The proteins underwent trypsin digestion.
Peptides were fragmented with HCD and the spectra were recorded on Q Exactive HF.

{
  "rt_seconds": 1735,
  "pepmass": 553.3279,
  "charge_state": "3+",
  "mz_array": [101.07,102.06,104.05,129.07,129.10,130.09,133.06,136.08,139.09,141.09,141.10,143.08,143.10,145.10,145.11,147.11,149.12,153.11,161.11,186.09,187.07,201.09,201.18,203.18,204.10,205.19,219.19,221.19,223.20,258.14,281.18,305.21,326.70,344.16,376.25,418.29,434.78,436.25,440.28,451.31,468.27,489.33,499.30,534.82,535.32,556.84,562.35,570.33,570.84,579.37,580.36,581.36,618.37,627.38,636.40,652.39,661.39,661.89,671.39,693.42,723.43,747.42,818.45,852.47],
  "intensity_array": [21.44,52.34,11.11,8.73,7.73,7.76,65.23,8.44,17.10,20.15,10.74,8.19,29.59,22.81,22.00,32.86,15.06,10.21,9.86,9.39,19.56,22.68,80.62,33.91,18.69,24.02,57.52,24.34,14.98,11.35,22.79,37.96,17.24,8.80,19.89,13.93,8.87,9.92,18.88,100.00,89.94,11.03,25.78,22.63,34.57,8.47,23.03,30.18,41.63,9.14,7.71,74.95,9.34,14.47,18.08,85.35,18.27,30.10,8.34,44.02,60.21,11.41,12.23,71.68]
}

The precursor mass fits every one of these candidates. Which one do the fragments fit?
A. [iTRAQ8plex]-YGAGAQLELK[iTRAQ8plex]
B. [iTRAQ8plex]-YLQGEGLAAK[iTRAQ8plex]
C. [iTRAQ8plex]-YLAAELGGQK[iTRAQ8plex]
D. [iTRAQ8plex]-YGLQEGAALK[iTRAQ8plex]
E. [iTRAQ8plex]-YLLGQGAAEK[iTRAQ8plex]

Option C.

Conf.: 0.99
Peak assignments: 451.31 -> y1, 579.37 -> y2, 636.40 -> y3, 693.42 -> y4, 468.27 -> b1, 581.36 -> b2, 652.39 -> b3, 723.43 -> b4, 852.47 -> b5, 562.35 -> y2-NH3, 440.28 -> a1, 101.07 -> imm. Q, 102.06 -> imm. E, 136.08 -> imm. Y, 305.21 -> tag ion